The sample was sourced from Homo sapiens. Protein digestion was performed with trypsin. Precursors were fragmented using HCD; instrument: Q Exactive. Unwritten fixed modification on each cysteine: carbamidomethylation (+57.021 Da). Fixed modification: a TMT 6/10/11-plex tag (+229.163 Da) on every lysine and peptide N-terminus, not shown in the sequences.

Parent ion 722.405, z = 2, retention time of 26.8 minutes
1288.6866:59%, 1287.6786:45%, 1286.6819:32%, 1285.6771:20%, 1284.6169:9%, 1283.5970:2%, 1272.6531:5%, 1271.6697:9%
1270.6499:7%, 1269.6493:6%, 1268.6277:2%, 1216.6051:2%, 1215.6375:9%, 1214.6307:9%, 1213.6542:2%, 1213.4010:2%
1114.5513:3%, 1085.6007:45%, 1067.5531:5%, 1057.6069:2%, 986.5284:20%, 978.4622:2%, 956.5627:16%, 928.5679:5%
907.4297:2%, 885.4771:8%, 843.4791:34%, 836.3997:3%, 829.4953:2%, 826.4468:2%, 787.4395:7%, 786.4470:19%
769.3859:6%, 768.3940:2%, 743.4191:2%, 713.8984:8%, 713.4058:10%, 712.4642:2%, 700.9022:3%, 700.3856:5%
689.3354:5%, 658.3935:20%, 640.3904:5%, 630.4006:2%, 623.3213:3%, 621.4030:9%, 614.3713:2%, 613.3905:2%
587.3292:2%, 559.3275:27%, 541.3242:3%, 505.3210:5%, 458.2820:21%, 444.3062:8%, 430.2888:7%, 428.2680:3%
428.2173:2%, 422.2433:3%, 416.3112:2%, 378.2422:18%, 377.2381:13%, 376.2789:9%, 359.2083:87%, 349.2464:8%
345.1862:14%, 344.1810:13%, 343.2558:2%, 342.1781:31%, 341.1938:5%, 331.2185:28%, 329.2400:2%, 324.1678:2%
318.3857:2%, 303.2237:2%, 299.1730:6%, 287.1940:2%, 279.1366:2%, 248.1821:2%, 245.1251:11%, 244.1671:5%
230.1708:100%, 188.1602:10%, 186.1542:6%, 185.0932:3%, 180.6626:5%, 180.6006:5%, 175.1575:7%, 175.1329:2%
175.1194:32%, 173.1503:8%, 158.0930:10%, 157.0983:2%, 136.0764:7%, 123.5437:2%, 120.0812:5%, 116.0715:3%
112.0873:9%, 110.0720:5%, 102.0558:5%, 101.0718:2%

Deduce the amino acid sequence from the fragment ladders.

The 2+ precursor at m/z 722.405 corresponds to a neutral mass of 1442.795 Da.

We read the y series from the C-terminus, starting from water plus a proton (19.018):
y1 175.1194: +156.1016 = R
y? 885.4771: +710.3577 = a gap of unknown composition
y? 986.5284: +101.0513 = T
Interval from the last y ion to the full peptide (MH+): 457.27 = tentatively D + L/I, or E + V, or M + P, after taking off the terminal +229.16, order unknown

The b series goes from the N-terminus, and its starting value is a proton (1.007):
b1 359.2083: +358.2010 = E with the terminal +229.16
b2 458.2820: +99.0737 = V
b3 559.3275: +101.0455 = T
b4 658.3935: +99.0660 = V
b5 786.4470: +128.0535 = Q
b6 843.4791: +57.0321 = G
b7 956.5627: +113.0836 = L/I
b8 1085.6007: +129.0380 = E
End of the b ladder to MH+ - H2O: 340.19 = a gap of unknown composition

Between the cleavages of b 1085.6007 and y 175.1194, by the precursor mass: 184.09 = tentatively P + S, order unknown

So far the sequence reads EVTVQGLE<184.09>R, with masses in place of the unread parts. Leu and Ile weigh the same, so both are written L.

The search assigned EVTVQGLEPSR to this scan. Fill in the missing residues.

The gap of 184.09 is PS, calculated 184.085.
Total: 1442.793 Da calculated, 1442.795 Da from the precursor.

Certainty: almost certain, 99%
Annotation: {"y1": 175.1194, "y8": 885.4771, "y9": 986.5284, "b1": 359.2083, "b2": 458.2820, "b3": 559.3275, "b4": 658.3935, "b5": 786.4470, "b6": 843.4791, "b7": 956.5627, "b8": 1085.6007, "y1-NH3": 158.0930, "y2-NH3": 245.1251, "y3-H2O": 341.1938, "y3-NH3": 342.1781, "y7-H2O": 768.3940, "y7-NH3": 769.3859, "b3-H2O": 541.3242, "b4-H2O": 640.3904, "b6-NH3": 826.4468, "a1": 331.2185, "a2": 430.2888, "a4": 630.4006, "a7": 928.5679, "a8": 1057.6069, "parent-H2O++": 713.4058, "parent-NH3++": 713.8984, "internal PS-CO": 157.0983, "internal PS": 185.0932, "internal QGL": 299.1730, "Q immonium": 101.0718, "E immonium": 102.0558, "R-NH3 immonium": 112.0873, "cleaved tag": 230.1708}